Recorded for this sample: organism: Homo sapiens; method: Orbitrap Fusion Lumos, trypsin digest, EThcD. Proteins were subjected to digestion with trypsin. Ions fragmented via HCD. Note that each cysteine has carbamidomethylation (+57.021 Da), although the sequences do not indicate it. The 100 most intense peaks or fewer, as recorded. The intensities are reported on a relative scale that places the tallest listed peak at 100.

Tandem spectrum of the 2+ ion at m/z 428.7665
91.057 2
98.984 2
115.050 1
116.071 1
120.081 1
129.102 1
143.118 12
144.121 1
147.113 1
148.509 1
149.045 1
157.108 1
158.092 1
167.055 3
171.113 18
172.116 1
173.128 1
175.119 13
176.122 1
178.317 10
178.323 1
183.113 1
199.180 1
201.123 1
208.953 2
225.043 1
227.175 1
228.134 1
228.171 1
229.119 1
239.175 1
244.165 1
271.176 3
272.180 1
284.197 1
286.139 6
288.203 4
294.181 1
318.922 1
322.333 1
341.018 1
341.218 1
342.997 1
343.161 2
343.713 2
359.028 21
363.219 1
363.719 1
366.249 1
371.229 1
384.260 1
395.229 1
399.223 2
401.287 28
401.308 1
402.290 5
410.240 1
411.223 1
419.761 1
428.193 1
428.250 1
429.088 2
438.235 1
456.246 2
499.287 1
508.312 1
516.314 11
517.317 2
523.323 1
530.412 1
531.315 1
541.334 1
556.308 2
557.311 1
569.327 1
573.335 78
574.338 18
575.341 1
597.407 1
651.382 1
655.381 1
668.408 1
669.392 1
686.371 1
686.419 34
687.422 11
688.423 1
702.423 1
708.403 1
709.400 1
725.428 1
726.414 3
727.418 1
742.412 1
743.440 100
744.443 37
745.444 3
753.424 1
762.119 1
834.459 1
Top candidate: LGLGDLLR
Conf.: firm, 99%
Other contenders: none
PTMs: none
Elemental formula: C38H69N11O11
Theoretical neutral mass: 855.5178 Da
Matched intensity: 85%
Precursor neutral mass: 855.518 Da
Order taken from the database: none
Interpreted peaks:
y7	743.440
y5	573.335
y7 M+1	744.443
y6	686.419
y3	401.287
b2	171.113
y5 M+1	574.338
y1	175.119
a2	143.118
y6 M+1	687.422
y4	516.314
int LGD	286.139
y3 M+1	402.290
y2	288.203
y7-NH3	726.414
y7 M+2	745.444
y2-NH3	271.176
y4 M+1	517.317
int GLGD	343.161
int LGDL	399.223
b5	456.246
y5-NH3	556.308
y6 2+	343.713
b2 M+1	172.116
a5	428.250
y7-H2O 2+	363.219
y1-NH3	158.092
y3-NH3	384.260
y4-NH3	499.287
b3	284.197
y6-NH3	669.392
y5 M+2	575.341
y1 M+1	176.122
y7-NH3 M+1	727.418
b6	569.327
y5-NH3 M+1	557.311
int GLG	228.134
b5-H2O	438.235
a6	541.334
y1-H2O	157.108
y6 M+2	688.423
y7-H2O 2+ M+1	363.719
int LL	227.175
int LL-CO	199.180
int DL-CO	201.123
y7-H2O	725.428
y6-H2O	668.408
parent-H2O 2+	419.761
a2 M+1	144.121
int DL	229.119
y2-NH3 M+1	272.180
b4	341.218